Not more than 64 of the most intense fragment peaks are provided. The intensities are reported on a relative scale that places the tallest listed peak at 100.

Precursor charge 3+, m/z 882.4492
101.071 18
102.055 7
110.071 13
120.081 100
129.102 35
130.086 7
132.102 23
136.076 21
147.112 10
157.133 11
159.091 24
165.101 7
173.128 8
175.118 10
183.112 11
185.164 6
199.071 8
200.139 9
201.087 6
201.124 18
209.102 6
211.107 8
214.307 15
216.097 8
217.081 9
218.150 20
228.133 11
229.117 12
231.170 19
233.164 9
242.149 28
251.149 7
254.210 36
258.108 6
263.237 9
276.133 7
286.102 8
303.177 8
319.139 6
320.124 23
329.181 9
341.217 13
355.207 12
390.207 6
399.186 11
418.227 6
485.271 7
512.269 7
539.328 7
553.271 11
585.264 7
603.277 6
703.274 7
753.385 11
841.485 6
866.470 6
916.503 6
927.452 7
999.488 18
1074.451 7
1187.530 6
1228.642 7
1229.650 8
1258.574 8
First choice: LDTDEEKENLALSLWSESLIQVL
Probability correct: 0.90
Alternatives: nothing close
Chemical formula: C117H189N27O42 | Calculated monoisotopic mass: 2644.3483 Da | Protein match: Ribosomal oxygenase 2 (Riox2, Q8CD15) | Position in protein: 443-465 | Observed mass: 2644.326 Da | Residues whose order the peaks leave open: L1-D2, T3-E6, K7-N9, L12-Q21
What each peak is:
y1 +L	132.102
y2 +V	231.170
b2 +LD	229.117
b6	703.274
b9 +KEN	1074.451
b10 +L	1187.530
b11 +A	1258.574
y3-H2O	341.217
b2-H2O	211.107
b10-H2O 2+	585.264
a2	201.124
Imm-Q	101.071
Imm-E	102.055
Imm-W	159.091

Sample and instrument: The sample is from Mus musculus. Conditions of this sample: strain: Fh1fl/fl cell line; material: cells; genotype: wild type (Fh1 floxed); time: 48 hours culture; extract: RIME immunoprecipitation, on-bead tryptic digest. Protein cleavage by trypsin. These are HCD spectra acquired on Q Exactive HF.